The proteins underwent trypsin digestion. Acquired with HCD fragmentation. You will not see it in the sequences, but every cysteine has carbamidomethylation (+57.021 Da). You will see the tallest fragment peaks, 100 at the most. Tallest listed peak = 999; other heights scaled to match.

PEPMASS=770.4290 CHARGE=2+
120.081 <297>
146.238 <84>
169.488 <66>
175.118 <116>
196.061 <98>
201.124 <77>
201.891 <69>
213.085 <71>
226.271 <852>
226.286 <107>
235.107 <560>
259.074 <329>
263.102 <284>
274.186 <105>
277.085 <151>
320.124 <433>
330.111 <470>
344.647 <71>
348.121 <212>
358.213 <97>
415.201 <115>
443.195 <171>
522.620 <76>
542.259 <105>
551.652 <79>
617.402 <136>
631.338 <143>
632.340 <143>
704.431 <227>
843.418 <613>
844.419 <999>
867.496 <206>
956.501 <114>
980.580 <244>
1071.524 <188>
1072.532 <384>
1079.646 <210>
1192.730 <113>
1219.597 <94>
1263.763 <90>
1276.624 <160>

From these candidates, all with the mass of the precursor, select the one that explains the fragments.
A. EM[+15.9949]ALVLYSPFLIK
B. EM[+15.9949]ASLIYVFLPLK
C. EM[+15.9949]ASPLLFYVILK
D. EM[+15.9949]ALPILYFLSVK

Best fit: A

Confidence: 0.99
Ion assignments:
  120.081 Imm-F
  213.085 b2-CH4SO
  259.074 b2-H2O
  277.085 b2
  320.124 a3
  330.111 b3-H2O
  348.121 b3
  358.213 PFL internal
  443.195 b4-H2O
  542.259 b5-H2O
  617.402 y5
  704.431 y6
  867.496 y7
  956.501 b9-CH4SO
  980.580 y8
  1079.646 y9
  1192.730 y10
  1263.763 y11